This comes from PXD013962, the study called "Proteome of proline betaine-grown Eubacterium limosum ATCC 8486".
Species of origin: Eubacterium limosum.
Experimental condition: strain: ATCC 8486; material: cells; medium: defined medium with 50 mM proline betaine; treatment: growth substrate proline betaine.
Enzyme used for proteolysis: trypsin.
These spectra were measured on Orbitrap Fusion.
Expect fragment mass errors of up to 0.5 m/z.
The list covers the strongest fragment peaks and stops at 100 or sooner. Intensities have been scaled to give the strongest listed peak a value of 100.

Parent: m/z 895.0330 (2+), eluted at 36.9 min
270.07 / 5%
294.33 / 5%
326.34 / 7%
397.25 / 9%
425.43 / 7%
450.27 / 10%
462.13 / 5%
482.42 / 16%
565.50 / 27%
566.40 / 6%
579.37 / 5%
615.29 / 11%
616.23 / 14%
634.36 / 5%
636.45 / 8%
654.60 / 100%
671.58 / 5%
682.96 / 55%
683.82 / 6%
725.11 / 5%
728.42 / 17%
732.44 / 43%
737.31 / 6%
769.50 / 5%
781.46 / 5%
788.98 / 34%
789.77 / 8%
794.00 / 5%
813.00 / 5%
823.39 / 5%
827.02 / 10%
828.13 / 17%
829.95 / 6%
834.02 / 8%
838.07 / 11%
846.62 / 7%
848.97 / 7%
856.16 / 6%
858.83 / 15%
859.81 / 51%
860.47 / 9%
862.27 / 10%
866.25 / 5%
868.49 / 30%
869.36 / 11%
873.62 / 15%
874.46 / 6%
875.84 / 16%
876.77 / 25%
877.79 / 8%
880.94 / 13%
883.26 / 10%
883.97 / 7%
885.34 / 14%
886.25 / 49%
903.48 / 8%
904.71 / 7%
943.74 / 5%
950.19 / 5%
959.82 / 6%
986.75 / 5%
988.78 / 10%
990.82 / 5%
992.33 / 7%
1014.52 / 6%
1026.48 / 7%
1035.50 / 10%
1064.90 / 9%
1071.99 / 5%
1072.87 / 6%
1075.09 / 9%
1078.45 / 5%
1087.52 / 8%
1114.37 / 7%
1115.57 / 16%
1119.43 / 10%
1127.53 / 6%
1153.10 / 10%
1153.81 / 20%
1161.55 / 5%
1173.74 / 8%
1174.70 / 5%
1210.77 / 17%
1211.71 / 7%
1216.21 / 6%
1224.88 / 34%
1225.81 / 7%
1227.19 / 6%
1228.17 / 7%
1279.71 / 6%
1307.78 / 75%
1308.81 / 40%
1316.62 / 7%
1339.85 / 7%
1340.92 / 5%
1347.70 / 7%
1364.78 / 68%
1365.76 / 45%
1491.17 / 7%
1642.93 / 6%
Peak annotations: y(2) (294.33), y(4) (450.27), y(5) (565.50), y(6) (636.45), y(8) (846.62), y(9) (903.48), y(12) (1210.77), y(13) (1307.78), y(13)²⁺ (654.60), y(14) (1364.78), y(14)²⁺ (682.96), y(16)²⁺ (788.98), b(3) (326.34), b(4) (425.43), b(5) (482.42), b(6) (579.37), b(10) (943.74), b(12) (1153.81), b(13) (1224.88), b(14) (1339.85), b(17) (1642.93), y(14)-NH3 (1347.70), y(15)²⁺ or y(7)-NH3 (732.44), parent-H2O²⁺ (886.25), y(5) M+1 (566.40), y(12) M+1 (1211.71), b(13) M+1 (1225.81), y(13) M+1 (1308.81), b(14) M+1 (1340.92), y(14) M+1 (1365.76)
Interpretation: VLLVGPPPLGPIADGVFK - near certain, 99%
Mods: none
Calculated mass: 1788.0549 Da
Intensity explained: 53%
Backbone bonds with an ion: 12 of 17
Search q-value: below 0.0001
Measured neutral mass: 1788.051 Da